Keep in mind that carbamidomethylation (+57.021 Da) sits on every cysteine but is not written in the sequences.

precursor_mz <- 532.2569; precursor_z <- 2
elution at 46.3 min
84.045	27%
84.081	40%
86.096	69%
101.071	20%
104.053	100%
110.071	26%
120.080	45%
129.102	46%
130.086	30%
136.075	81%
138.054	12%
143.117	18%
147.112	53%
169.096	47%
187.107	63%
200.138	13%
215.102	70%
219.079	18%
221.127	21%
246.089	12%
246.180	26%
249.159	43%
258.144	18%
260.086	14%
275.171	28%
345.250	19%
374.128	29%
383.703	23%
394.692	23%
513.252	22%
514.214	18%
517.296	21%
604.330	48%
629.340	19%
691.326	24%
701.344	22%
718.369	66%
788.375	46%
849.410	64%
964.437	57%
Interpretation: VDMNSGDVVK, probability 0.99
Chemical formula: C43H74N12O17S
Calculated monoisotopic mass: 1062.5016 Da
Error: -2.2 ppm
Bond coverage: 8 of 9
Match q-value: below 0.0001
Protein match: FERMT2 (MEDL_4522, A0A8S3PYD6)
Protein's organism: Mytilus edulis
Observed mass: 1062.499 Da
Order taken from the database: G6-D7
Peak labels:
84.045	27% "n/a"
84.081	40% "K-17 immonium"
86.096	69% "n/a"
101.071	20% "n/a"
104.053	100% "M immonium"
110.071	26% "n/a"
120.080	45% "n/a"
129.102	46% "y1-18"
130.086	30% "y1-17"
136.075	81% "n/a"
138.054	12% "n/a"
143.117	18% "n/a"
147.112	53% "y1"
169.096	47% "n/a"
187.107	63% "a2"
200.138	13% "n/a"
215.102	70% "b2"
219.079	18% "n/a"
221.127	21% "n/a"
246.089	12% "internal MN"
246.180	26% "y2"
249.159	43% "n/a"
258.144	18% "n/a"
260.086	14% "internal SGD"
275.171	28% "n/a"
345.250	19% "y3"
374.128	29% "internal NSGD"
383.703	23% "n/a"
394.692	23% "n/a"
513.252	22% "n/a"
514.214	18% "n/a"
517.296	21% "y5"
604.330	48% "y6"
629.340	19% "n/a"
691.326	24% "n/a"
701.344	22% "y7-17"
718.369	66% "y7"
788.375	46% "n/a"
849.410	64% "y8"
964.437	57% "y9"

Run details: The sample was sourced from Mytilus edulis. Sample conditions: material: digestive gland mitochondria; extract: phosphoprotein enrichment; treatment: hypoxia-reoxygenation (10 min anoxia, 15 min reoxygenation). For digestion, trypsin was used. The instrument was Q Exactive.